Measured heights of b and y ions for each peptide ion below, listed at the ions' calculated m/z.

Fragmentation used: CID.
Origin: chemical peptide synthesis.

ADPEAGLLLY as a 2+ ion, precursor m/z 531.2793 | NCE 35
BEGIN PEAKS
182.081 Th / 160 (y1+)
187.071 Th / 20 (b2+)
284.124 Th / 20 (b3+)
295.165 Th / 130 (y2+)
408.249 Th / 620 (y3+)
413.167 Th / 100 (b4+)
484.204 Th / 350 (b5+)
521.333 Th / 790 (y4+)
541.225 Th / 550 (b6+)
578.355 Th / 320 (y5+)
649.392 Th / 190 (y6+)
654.309 Th / 1000 (b7+)
767.393 Th / 160 (b8+)
778.435 Th / 30 (y7+)
875.487 Th / 30 (y8+)
880.477 Th / 410 (b9+)
END PEAKS

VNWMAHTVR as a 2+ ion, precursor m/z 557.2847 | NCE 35
BEGIN PEAKS
175.119 Th / 50 (y1+)
214.119 Th / 160 (b2+)
274.187 Th / 60 (y2+)
292.169 Th / 20 (y5++)
357.689 Th / 30 (y6++)
375.235 Th / 240 (y3+)
400.198 Th / 330 (b3+)
450.729 Th / 1000 (y7++)
507.751 Th / 650 (y8++)
512.294 Th / 540 (y4+)
531.238 Th / 60 (b4+)
583.331 Th / 920 (y5+)
602.276 Th / 70 (b5+)
714.372 Th / 810 (y6+)
739.334 Th / 160 (b6+)
840.382 Th / 60 (b7+)
900.451 Th / 640 (y7+)
939.451 Th / 70 (b8+)
1014.494 Th / 30 (y8+)
END PEAKS

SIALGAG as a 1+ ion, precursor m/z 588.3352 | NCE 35
BEGIN PEAKS
201.123 Th / 30 (b2+)
272.160 Th / 140 (b3+)
317.182 Th / 150 (y4+)
385.245 Th / 280 (b4+)
388.219 Th / 210 (y5+)
442.266 Th / 200 (b5+)
501.303 Th / 10 (y6+)
513.303 Th / 1000 (b6+)
END PEAKS

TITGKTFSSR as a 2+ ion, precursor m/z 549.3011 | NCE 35
BEGIN PEAKS
175.119 Th / 20 (y1+)
215.139 Th / 80 (b2+)
316.187 Th / 50 (b3+)
349.183 Th / 50 (y3+)
363.201 Th / 40 (y6++)
373.208 Th / 10 (b4+)
391.711 Th / 30 (y7++)
442.235 Th / 1000 (y8++)
496.251 Th / 110 (y4+)
498.777 Th / 70 (y9++)
501.303 Th / 30 (b5+)
597.299 Th / 360 (y5+)
602.351 Th / 30 (b6+)
725.394 Th / 70 (y6+)
782.416 Th / 180 (y7+)
883.463 Th / 440 (y8+)
923.483 Th / 20 (b9+)
END PEAKS

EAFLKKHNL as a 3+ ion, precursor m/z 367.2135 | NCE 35
BEGIN PEAKS
132.102 Th / 20 (y1+)
246.145 Th / 30 (y2+)
320.200 Th / 90 (y5++)
376.742 Th / 140 (y6++)
427.748 Th / 20 (b7++)
450.277 Th / 190 (y7++)
484.769 Th / 1000 (b8++)
511.299 Th / 20 (y4+)
END PEAKS

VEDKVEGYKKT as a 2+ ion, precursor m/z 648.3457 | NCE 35
BEGIN PEAKS
229.118 Th / 133 (b2+)
248.160 Th / 111 (y2+)
344.145 Th / 311 (b3+)
376.255 Th / 89 (y3+)
379.190 Th / 22 (b7++)
476.777 Th / 355 (y8++)
534.290 Th / 1000 (y9++)
539.319 Th / 44 (y4+)
588.817 Th / 200 (b10++)
596.340 Th / 89 (y5+)
598.812 Th / 489 (y10++)
725.383 Th / 200 (y6+)
824.451 Th / 22 (y7+)
920.436 Th / 89 (b8+)
952.546 Th / 222 (y8+)
1048.531 Th / 355 (b9+)
1067.573 Th / 311 (y9+)
END PEAKS

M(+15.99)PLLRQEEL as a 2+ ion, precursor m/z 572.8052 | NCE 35
BEGIN PEAKS
245.095 Th / 118 (b2+)
261.145 Th / 43 (y2+)
314.186 Th / 21 (b5++)
337.677 Th / 21 (y5++)
358.180 Th / 194 (b3+)
378.215 Th / 21 (b6++)
390.187 Th / 11 (y3+)
442.737 Th / 699 (b7++)
450.761 Th / 108 (y7++)
471.264 Th / 118 (b4+)
499.287 Th / 97 (y8++)
507.258 Th / 1000 (b8++)
518.246 Th / 108 (y4+)
627.365 Th / 75 (b5+)
674.347 Th / 269 (y5+)
755.423 Th / 65 (b6+)
787.431 Th / 290 (y6+)
884.466 Th / 183 (b7+)
900.515 Th / 161 (y7+)
997.568 Th / 65 (y8+)
1013.508 Th / 65 (b8+)
END PEAKS

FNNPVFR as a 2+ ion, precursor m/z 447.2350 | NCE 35
BEGIN PEAKS
175.119 Th / 81 (y1+)
259.658 Th / 20 (y4++)
262.119 Th / 788 (b2+)
316.679 Th / 121 (y5++)
322.187 Th / 141 (y2+)
373.701 Th / 61 (y6++)
376.162 Th / 273 (b3+)
421.256 Th / 61 (y3+)
473.214 Th / 10 (b4+)
518.309 Th / 1000 (y4+)
572.283 Th / 61 (b5+)
632.352 Th / 970 (y5+)
719.351 Th / 61 (b6+)
746.394 Th / 91 (y6+)
END PEAKS

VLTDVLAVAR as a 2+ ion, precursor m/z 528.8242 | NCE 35
BEGIN PEAKS
175.119 Th / 40 (y1+)
213.160 Th / 200 (b2+)
246.156 Th / 160 (y2+)
314.207 Th / 70 (b3+)
345.224 Th / 230 (y3+)
416.262 Th / 390 (y4+)
422.748 Th / 70 (y8++)
429.234 Th / 90 (b4+)
479.290 Th / 20 (y9++)
529.346 Th / 10 (y5+)
628.414 Th / 110 (y6+)
641.387 Th / 240 (b6+)
712.424 Th / 170 (b7+)
743.441 Th / 160 (y7+)
811.492 Th / 150 (b8+)
844.489 Th / 1000 (y8+)
882.529 Th / 50 (b9+)
957.573 Th / 20 (y9+)
END PEAKS

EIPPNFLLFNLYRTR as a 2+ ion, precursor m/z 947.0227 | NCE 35
BEGIN PEAKS
541.809 Th / 10 (y8++)
671.885 Th / 20 (y10++)
708.415 Th / 10 (y5+)
777.433 Th / 30 (y12++)
809.443 Th / 10 (b13++)
811.435 Th / 10 (b7+)
822.458 Th / 20 (y6+)
825.959 Th / 1000 (y13++)
882.501 Th / 610 (y14++)
924.519 Th / 60 (b8+)
969.526 Th / 20 (y7+)
1082.611 Th / 20 (y8+)
1195.695 Th / 20 (y9+)
1553.859 Th / 20 (y12+)
1617.879 Th / 10 (b13+)
1650.911 Th / 10 (y13+)
1718.927 Th / 30 (b14+)
END PEAKS

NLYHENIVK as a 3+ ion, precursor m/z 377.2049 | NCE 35
BEGIN PEAKS
147.113 Th / 10 (y1+)
228.134 Th / 140 (b2+)
246.181 Th / 50 (y2+)
359.265 Th / 40 (y3+)
370.208 Th / 30 (y6++)
391.198 Th / 20 (b3+)
442.717 Th / 30 (b7++)
451.740 Th / 1000 (y7++)
508.282 Th / 150 (y8++)
528.257 Th / 10 (b4+)
602.351 Th / 10 (y5+)
END PEAKS

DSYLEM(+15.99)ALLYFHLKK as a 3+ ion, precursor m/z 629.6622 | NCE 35
BEGIN PEAKS
203.066 Th / 30 (b2+)
366.130 Th / 60 (b3+)
418.245 Th / 20 (y6++)
474.787 Th / 20 (y7++)
479.214 Th / 40 (b4+)
531.329 Th / 20 (y8++)
566.847 Th / 20 (y9++)
608.256 Th / 100 (b5+)
640.365 Th / 100 (y10++)
704.886 Th / 370 (y11++)
761.429 Th / 1000 (y12++)
842.960 Th / 940 (y13++)
886.476 Th / 10 (y14++)
END PEAKS

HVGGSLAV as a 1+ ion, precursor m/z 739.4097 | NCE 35
BEGIN PEAKS
237.135 Th / 100 (b2+)
294.156 Th / 20 (b3+)
302.207 Th / 10 (y3+)
351.178 Th / 50 (b4+)
438.210 Th / 100 (b5+)
503.282 Th / 80 (y6+)
551.294 Th / 540 (b6+)
602.351 Th / 70 (y7+)
622.331 Th / 1000 (b7+)
END PEAKS

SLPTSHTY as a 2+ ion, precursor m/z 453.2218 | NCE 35
BEGIN PEAKS
182.081 Th / 860 (y1+)
201.123 Th / 30 (b2+)
283.129 Th / 700 (y2+)
353.164 Th / 210 (y6++)
362.685 Th / 110 (b7++)
399.224 Th / 10 (b4+)
623.315 Th / 740 (b6+)
705.320 Th / 30 (y6+)
724.362 Th / 1000 (b7+)
END PEAKS